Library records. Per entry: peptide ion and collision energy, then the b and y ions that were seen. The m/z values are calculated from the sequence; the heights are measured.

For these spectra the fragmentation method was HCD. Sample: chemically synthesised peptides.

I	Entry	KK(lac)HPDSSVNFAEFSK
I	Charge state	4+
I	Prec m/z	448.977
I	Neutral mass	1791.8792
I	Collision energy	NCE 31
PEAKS
147.113 (0.88) "y1" | 234.145 (0.57) "y2" | 282.169 (0.01) "b4²⁺"
284.812 (0.01) "b7³⁺" | 329.218 (0.03) "b2" | 355.849 (0.04) "b9³⁺"
364.684 (0.03) "y6²⁺" | 381.213 (0.41) "y3" | 383.198 (0.13) "b6²⁺"
404.872 (0.06) "b10³⁺" | 421.706 (0.03) "y7²⁺" | 426.714 (0.57) "b7²⁺"
466.277 (0.08) "b3" | 476.248 (0.73) "b8²⁺" | 510.256 (1.00) "y4"
533.270 (0.48) "b9²⁺" | 581.293 (0.54) "y5" | 606.804 (0.03) "b10²⁺"
615.786 (0.01) "y11²⁺" | 664.312 (0.05) "y12²⁺" | 678.357 (0.01) "b5"
728.361 (0.22) "y6" | 765.389 (0.03) "b6" | 842.404 (0.04) "y7"
852.421 (0.03) "b7" | 941.473 (0.01) "y8" | 951.489 (0.08) "b8"
1065.532 (0.08) "b9"

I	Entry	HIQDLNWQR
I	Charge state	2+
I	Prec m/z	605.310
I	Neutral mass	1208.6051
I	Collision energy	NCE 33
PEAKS
175.119 (0.17) "y1" | 251.150 (0.41) "b2" | 303.178 (0.04) "y2"
416.209 (0.02) "y6²⁺" | 489.257 (0.04) "y3" | 494.236 (0.08) "b4"
603.300 (0.07) "y4" | 607.320 (0.03) "b5" | 716.384 (0.27) "y5"
721.363 (0.04) "b6" | 831.411 (0.19) "y6" | 959.469 (1.00) "y7"
1072.553 (0.44) "y8"

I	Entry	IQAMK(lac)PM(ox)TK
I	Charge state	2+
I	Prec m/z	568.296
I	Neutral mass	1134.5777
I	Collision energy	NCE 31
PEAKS
147.113 (0.23) "y1" | 242.150 (0.51) "b2" | 248.160 (0.05) "y2"
313.187 (0.14) "b3" | 395.196 (0.08) "y3" | 412.206 (0.05) "y6²⁺"
492.249 (1.00) "y4" | 511.754 (0.05) "y8²⁺" | 644.344 (0.01) "b5"
692.365 (0.14) "y5" | 823.405 (0.19) "y6" | 894.442 (0.49) "y7"
1022.501 (0.05) "y8"

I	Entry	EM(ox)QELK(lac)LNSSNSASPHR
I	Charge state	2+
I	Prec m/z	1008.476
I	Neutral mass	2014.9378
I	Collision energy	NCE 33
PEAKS
175.119 (0.42) "y1" | 409.231 (0.32) "y3" | 534.186 (0.24) "b4"
654.332 (0.20) "y6" | 942.439 (0.25) "y9" | 1056.482 (1.00) "y10"
1169.566 (0.79) "y11" | 1369.682 (0.51) "y12" | 1482.766 (0.25) "y13"

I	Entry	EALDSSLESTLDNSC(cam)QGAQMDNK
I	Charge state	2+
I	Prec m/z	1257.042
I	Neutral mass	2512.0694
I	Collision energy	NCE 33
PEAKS
201.087 (0.69) "b2" | 261.156 (1.00) "y2" | 376.183 (0.48) "y3"
507.223 (0.60) "y4" | 763.340 (0.85) "y7" | 1051.430 (0.59) "y9"
1252.505 (0.57) "y11" | 1367.531 (0.55) "y12" | 1480.615 (0.56) "y13"

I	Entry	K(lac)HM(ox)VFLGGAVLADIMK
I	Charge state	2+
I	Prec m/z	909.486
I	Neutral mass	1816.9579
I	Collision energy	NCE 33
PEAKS
147.113 (0.20) "y1" | 278.153 (0.27) "y2" | 338.182 (1.00) "b2"
391.237 (0.12) "y3" | 479.744 (0.05) "b8²⁺" | 485.218 (0.28) "b3"
506.264 (0.15) "y4" | 515.263 (0.16) "b9²⁺" | 564.797 (0.07) "b10²⁺"
577.301 (0.15) "y5" | 584.286 (0.15) "b4" | 621.339 (0.02) "b11²⁺"
690.385 (0.15) "y6" | 714.371 (0.02) "b13²⁺" | 731.354 (0.13) "b5"
789.454 (0.05) "y7" | 809.428 (0.06) "y15²⁺" | 844.439 (0.12) "b6"
860.491 (0.05) "y8" | 901.460 (0.02) "b7" | 917.512 (0.07) "y9"
958.482 (0.03) "b8" | 974.534 (0.28) "y10" | 1029.519 (0.19) "b9"
1087.618 (0.18) "y11" | 1128.587 (0.15) "b10" | 1234.686 (0.23) "y12"
1241.671 (0.02) "b11" | 1312.708 (0.01) "b12" | 1333.755 (0.16) "y13"
1427.735 (0.07) "b13" | 1480.790 (0.07) "y14" | 1540.819 (0.02) "b14"

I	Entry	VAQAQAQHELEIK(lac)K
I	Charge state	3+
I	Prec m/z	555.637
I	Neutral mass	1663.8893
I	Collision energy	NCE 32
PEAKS
147.113 (0.68) "y1" | 171.113 (1.00) "b2" | 230.660 (0.01) "y3²⁺"
299.171 (0.22) "b3" | 347.229 (0.63) "y2" | 416.245 (0.01) "y6²⁺"
460.313 (0.33) "y3" | 484.774 (0.14) "y7²⁺" | 584.322 (0.41) "y9²⁺"
589.356 (0.15) "y4" | 648.351 (0.10) "y10²⁺" | 683.870 (0.55) "y11²⁺"
702.440 (0.11) "y5" | 747.899 (0.35) "y12²⁺" | 783.418 (0.65) "y13²⁺"
831.482 (0.17) "y6" | 968.541 (0.25) "y7" | 1096.600 (0.12) "y8"
1167.637 (0.07) "y9" | 1295.695 (0.01) "y10" | 1366.733 (0.01) "y11"

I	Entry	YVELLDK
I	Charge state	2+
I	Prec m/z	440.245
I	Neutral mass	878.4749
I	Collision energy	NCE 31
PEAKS
147.113 (0.30) "y1" | 244.658 (0.01) "y4²⁺" | 262.140 (0.49) "y2"
263.139 (0.42) "b2" | 358.713 (0.01) "y6²⁺" | 375.224 (0.35) "y3"
392.182 (0.10) "b3" | 488.308 (0.28) "y4" | 505.266 (0.03) "b4"
617.350 (1.00) "y5" | 618.350 (0.35) "b5" | 716.419 (0.47) "y6"
733.377 (0.01) "b6"

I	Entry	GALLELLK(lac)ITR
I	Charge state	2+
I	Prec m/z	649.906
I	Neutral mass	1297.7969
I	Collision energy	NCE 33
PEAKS
129.066 (0.08) "b2" | 175.119 (0.60) "y1" | 242.150 (0.60) "b3"
276.167 (0.15) "y2" | 355.234 (0.18) "b4" | 589.367 (0.32) "y4"
702.451 (0.49) "y5" | 815.535 (0.52) "y6" | 944.578 (1.00) "y7"
1057.662 (0.31) "y8"

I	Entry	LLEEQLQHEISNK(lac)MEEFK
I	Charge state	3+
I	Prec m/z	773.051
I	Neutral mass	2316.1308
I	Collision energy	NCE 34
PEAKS
147.113 (0.69) "y1" | 227.175 (0.94) "b2" | 294.181 (1.00) "y2"
356.218 (0.22) "b3" | 423.224 (0.37) "y3" | 552.266 (0.41) "y4"
613.319 (0.09) "b5" | 683.307 (0.45) "y5" | 732.345 (0.26) "y11²⁺"
796.375 (0.11) "y12²⁺" | 883.423 (0.29) "y6" | 981.467 (0.28) "y15²⁺"
997.466 (0.23) "y7" | 1045.989 (0.60) "y16²⁺" | 1084.498 (0.92) "y8"
1102.531 (0.38) "y17²⁺" | 1120.563 (0.38) "b9" | 1197.582 (0.65) "y9"
1326.625 (0.58) "y10" | 1463.683 (0.52) "y11"